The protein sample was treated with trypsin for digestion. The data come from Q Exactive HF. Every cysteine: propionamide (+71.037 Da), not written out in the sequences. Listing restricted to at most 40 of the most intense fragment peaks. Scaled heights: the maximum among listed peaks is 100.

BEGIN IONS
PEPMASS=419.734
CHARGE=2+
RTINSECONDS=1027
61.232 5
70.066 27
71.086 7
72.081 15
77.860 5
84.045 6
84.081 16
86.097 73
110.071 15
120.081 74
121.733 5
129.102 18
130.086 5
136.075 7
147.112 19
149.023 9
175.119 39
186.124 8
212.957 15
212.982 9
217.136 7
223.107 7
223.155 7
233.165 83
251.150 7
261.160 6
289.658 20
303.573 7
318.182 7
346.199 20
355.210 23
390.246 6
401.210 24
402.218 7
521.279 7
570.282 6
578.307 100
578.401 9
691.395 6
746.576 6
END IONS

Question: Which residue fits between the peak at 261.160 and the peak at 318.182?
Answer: Peak-to-peak difference 57.022; matches glycine (G), residue mass 57.021.

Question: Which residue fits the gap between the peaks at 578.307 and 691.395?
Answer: Observed difference: 113.088. Matching residue: leucine or isoleucine (L/I). Residue mass: 113.084.

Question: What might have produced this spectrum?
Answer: {"FIGMKSR": "probable"}

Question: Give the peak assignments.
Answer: imm K-NH3 at 84.081; imm L/I at 86.097; imm F at 120.081; y(1) at 175.119; a(2) at 233.165; b(2) at 261.160; y(5)++ at 289.658; b(3) at 318.182; y(6)++ at 346.199; y(3) at 390.246; y(5) at 578.307; y(6) at 691.395

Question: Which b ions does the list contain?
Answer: b2 and b3.